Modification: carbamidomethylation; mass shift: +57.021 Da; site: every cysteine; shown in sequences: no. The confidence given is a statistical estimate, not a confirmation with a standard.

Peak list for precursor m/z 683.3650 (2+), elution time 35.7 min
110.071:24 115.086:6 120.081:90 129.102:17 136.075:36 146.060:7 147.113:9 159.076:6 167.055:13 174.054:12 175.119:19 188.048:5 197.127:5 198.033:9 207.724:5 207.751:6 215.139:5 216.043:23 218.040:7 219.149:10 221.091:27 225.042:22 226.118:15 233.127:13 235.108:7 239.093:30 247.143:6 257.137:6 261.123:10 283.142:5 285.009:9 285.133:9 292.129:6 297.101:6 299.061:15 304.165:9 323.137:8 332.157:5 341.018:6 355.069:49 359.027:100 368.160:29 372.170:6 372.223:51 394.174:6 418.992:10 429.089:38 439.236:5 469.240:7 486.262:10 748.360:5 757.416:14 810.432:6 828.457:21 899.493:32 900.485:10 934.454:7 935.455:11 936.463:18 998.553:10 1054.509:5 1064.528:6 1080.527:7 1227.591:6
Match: YGFVAAGTLNPQK, probability 0.99
Calculated mass: 1364.7089 Da
Bond coverage: 8 of 12
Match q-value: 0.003
Neutral mass: 1364.715 Da
Order not fixed by the main ion series: Y1-G2, G7-L9, P11-Q12
Ion assignments: F immonium = 120.081 | y1-H2O = 129.102 | Y immonium = 136.075 | y1 = 147.113 | b2 = 221.091 | internal GFV = 304.165 | b3 = 368.160 | y3 = 372.223 | y4-NH3 = 469.240 | y4 = 486.262 | y7 = 757.416 | y8 = 828.457 | y9 = 899.493 | y10 = 998.553

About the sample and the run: Proteins were subjected to digestion with trypsin. Fragmentation by HCD; spectra measured on Q Exactive.